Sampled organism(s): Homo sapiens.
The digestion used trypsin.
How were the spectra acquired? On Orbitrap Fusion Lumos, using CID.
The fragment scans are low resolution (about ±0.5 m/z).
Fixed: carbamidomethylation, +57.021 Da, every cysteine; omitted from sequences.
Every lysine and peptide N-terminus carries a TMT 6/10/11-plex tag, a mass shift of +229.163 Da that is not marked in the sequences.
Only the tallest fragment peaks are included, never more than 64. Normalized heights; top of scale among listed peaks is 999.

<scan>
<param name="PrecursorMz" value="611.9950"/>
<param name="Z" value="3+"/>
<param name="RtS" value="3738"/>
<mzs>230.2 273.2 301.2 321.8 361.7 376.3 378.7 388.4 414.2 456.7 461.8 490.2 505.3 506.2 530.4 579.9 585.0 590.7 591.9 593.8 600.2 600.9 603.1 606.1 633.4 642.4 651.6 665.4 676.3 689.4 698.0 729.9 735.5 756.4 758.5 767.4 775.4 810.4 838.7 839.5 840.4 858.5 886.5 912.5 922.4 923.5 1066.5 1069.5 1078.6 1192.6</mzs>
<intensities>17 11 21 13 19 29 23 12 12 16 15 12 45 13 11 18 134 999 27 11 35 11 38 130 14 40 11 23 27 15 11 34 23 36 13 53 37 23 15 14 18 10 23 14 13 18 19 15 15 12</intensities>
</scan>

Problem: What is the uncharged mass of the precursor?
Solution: 1832.963 Da, which is the difference m/z − 1.00728 multiplied by 3.

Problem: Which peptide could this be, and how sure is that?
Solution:
1) APMFVM(ox)GVNHEK 99%

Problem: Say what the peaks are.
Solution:
y1+	376.3
y2+	505.3
y3+	642.4
y4+	756.4
y4++	378.7
y6+	912.5
y11++	767.4
b1+	301.2
b4+	676.3
b5+	775.4
b6+	922.4
b9+	1192.6
b10++	665.4
b11++	729.9
parent-H2O+++	606.1
y2+ iso1	506.2

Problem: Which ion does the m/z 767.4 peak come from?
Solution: Assignment for m/z 767.4: y11++, i.e. the last 11 residues (PMFVMGVNHEK), charge 2+.

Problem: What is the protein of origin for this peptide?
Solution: Glyceraldehyde-3-phosphate dehydrogenase (GAPDH, P04406), residues 128 to 139.

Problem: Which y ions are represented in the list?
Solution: y1, y2, y3, y4, y6 and y11.

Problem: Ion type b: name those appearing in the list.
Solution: b1, b4, b5, b6, b9, b10 and b11.